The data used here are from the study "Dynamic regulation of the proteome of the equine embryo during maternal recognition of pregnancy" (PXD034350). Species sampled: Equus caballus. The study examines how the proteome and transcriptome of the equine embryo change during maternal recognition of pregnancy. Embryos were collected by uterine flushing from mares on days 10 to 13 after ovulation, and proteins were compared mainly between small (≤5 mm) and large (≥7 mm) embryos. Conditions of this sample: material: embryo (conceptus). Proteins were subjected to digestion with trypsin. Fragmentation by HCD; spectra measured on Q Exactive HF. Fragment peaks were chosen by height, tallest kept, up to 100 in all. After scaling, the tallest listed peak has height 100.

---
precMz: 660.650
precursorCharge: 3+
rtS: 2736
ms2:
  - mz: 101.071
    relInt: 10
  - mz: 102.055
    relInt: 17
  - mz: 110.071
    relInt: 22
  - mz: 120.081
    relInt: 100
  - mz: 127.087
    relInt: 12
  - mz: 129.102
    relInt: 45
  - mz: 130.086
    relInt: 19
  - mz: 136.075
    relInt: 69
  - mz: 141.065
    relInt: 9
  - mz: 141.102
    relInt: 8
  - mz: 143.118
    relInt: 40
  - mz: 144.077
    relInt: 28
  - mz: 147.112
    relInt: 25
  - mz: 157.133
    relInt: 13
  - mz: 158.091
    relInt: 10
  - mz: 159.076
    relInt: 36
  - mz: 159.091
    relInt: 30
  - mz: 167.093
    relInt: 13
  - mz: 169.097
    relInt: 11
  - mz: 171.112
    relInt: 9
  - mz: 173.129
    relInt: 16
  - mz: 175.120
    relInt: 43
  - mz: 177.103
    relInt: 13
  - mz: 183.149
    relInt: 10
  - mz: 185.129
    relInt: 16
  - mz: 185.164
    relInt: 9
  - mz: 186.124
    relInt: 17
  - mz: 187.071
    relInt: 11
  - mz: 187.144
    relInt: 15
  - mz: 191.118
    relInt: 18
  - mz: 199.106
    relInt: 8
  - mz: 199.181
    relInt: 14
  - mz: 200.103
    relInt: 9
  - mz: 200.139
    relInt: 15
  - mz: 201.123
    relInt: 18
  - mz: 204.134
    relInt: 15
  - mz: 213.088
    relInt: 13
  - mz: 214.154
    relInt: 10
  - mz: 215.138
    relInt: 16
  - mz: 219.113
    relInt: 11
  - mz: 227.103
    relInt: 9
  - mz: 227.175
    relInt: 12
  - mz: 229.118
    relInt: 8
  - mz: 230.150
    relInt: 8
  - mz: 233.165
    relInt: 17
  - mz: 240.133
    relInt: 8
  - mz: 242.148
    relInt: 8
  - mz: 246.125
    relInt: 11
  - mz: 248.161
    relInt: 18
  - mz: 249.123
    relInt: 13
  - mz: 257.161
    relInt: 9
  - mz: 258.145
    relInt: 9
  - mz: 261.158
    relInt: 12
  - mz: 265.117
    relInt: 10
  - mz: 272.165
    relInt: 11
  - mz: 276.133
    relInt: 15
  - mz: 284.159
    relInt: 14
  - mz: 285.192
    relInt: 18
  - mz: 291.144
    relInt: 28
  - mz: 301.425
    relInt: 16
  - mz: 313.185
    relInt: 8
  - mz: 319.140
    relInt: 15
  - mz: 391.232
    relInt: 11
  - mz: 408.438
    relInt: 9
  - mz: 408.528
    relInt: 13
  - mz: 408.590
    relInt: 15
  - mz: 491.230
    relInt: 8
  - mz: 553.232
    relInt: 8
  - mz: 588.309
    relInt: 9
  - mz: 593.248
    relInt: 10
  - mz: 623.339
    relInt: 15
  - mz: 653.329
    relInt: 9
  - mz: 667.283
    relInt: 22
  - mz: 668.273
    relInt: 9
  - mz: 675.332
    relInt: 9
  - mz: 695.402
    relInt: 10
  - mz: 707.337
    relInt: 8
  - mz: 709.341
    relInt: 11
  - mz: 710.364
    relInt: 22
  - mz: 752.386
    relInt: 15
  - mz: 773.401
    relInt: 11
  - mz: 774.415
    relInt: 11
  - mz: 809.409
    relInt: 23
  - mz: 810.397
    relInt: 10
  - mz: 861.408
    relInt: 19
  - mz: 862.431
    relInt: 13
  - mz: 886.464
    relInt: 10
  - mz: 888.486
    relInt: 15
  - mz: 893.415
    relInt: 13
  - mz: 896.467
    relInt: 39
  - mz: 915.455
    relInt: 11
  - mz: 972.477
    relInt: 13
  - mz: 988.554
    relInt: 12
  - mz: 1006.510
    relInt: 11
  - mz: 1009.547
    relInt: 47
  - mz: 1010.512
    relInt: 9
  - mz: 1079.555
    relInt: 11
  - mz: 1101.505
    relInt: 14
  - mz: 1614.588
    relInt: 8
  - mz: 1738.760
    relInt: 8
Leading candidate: [Carbamidomethyl]-AFYNNVLGEYEEFVTK
Probability correct: 0.75
Assignments:
* 101.071 = a1
* 102.055 = imm. E
* 120.081 = imm. F
* 129.102 = y1-H2O
* 130.086 = y1-NH3
* 136.075 = imm. Y
* 147.112 = y1
* 230.150 = y2-H2O
* 248.161 = y2
* 276.133 = b2
* 553.232 = b4
* 623.339 = y5
* 667.283 = b5
* 752.386 = y6
* 915.455 = y7
* 1101.505 = y9